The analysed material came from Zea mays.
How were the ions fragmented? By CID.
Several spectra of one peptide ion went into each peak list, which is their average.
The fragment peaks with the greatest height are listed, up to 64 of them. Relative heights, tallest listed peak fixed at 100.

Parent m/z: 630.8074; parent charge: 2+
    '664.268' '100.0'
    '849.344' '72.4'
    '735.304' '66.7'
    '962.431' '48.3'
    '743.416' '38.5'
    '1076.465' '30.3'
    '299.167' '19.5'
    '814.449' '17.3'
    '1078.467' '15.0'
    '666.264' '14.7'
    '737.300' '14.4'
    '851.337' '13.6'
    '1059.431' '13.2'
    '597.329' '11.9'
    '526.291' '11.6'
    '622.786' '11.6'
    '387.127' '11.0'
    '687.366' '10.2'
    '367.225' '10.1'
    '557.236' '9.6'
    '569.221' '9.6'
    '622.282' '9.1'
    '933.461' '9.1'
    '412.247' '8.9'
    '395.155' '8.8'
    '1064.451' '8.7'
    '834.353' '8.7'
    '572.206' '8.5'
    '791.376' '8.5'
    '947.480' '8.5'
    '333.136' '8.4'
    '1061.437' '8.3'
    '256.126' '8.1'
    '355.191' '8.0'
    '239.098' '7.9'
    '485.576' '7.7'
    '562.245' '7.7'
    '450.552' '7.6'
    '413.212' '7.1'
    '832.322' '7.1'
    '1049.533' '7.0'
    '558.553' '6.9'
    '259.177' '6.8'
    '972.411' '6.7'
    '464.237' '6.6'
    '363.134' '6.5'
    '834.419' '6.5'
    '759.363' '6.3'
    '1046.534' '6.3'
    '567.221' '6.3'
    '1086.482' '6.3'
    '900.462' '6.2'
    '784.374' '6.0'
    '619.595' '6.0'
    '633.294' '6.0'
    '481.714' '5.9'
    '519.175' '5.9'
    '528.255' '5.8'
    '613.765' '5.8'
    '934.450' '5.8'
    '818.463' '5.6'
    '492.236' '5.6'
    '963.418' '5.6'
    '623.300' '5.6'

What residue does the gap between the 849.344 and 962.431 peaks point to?
Observed 113.087, residue mass 113.084, matched to leucine or isoleucine (L/I).

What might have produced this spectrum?
ALNLNAPC[Carbamidomethyl]EMK - 99%

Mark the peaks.
299.167 → b3
387.127 → int. PC[Carbamidomethyl]E
412.247 → b4
413.212 → int. NLNA
481.714 → y8²⁺
526.291 → b5
567.221 → y4
597.329 → b6
622.282 → precursor-NH3²⁺
622.786 → precursor-NH3²⁺ 13C
664.268 → y5
735.304 → y6
832.322 → y7-NH3
849.344 → y7
962.431 → y8
963.418 → y8 13C
1059.431 → y9-NH3
1076.465 → y9

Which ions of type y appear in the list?
y4, y5, y6, y7, y8 and y9.

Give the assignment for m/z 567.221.
That peak, m/z 567.221, is y4: the last 4 residues (CEMK), charge 1+.